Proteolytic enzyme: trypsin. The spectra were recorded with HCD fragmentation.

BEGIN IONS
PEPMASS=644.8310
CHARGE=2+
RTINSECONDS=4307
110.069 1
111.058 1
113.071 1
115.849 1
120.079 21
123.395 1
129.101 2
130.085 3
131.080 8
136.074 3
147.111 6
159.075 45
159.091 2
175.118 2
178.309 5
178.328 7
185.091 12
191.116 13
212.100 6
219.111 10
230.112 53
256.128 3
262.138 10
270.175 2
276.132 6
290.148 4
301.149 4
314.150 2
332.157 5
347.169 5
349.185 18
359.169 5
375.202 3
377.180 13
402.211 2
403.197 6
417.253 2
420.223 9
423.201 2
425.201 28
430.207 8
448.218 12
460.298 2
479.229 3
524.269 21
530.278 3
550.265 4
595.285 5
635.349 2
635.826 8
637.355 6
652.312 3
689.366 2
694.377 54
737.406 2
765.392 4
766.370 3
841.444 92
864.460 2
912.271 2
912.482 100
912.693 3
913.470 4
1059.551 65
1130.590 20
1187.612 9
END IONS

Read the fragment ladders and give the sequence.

The precursor ion (m/z 644.8310, charge 2+) has a neutral mass of 1287.647 Da.

y ions, from the C-terminus, starting at water plus a proton (19.018):
y1 147.111: +128.093 = K
y2 262.138: +115.027 = D
y3 425.201: +163.063 = Y
y4 524.269: +99.068 = V
y5 637.355: +113.086 = L/I
y6 694.377: +57.022 = G
y7 841.444: +147.067 = F
y8 912.482: +71.038 = A
y9 1059.551: +147.069 = F
y10 1130.590: +71.039 = A
y11 1187.612: +57.022 = G
Delta mass, final y ion to intact peptide (MH+): 101.04 = T

b-ion series, N-terminus onward, starting at 1.007 (a proton):
b2 159.075: +158.068 = a gap (could be A + S, or G + T, in either order)
b3 230.112: +71.037 = A
b4 377.180: +147.068 = F
b5 448.218: +71.038 = A
b6 595.285: +147.067 = F
b7 652.312: +57.027 = G
b8 765.392: +113.080 = L/I
b9 864.460: +99.068 = V
From the last b ion up to MH+ less water: 406.18 = a gap that this step does not resolve

It matches TGAFAFGIVYDK, which is 1287.650 Da by calculation. The masses do not tell L from I, so that choice is not read from the ladders.

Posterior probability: 0.99
Peak assignments: immonium F = 120.079, y1-H2O = 129.101, y1-NH3 = 130.085, a2 = 131.080, immonium Y = 136.074, y1 = 147.111, b2 = 159.075, int AF-CO = 191.116, b3-H2O = 212.100, int AF = 219.111, b3 = 230.112, y2 = 262.138, int GAF = 276.132, int AFA = 290.148, int GAFA = 347.169, a4 = 349.185, b4-H2O = 359.169, b4 = 377.180, a5 = 420.223, int FAFG = 423.201, y3 = 425.201, b5-H2O = 430.207, b5 = 448.218, y4 = 524.269, y9²⁺ = 530.278, b6 = 595.285, prec-H2O²⁺ = 635.826, y5 = 637.355, b7 = 652.312, y6 = 694.377, b8 = 765.392, y7 = 841.444, b9 = 864.460, y8 = 912.482, y9 = 1059.551, y10 = 1130.590, y11 = 1187.612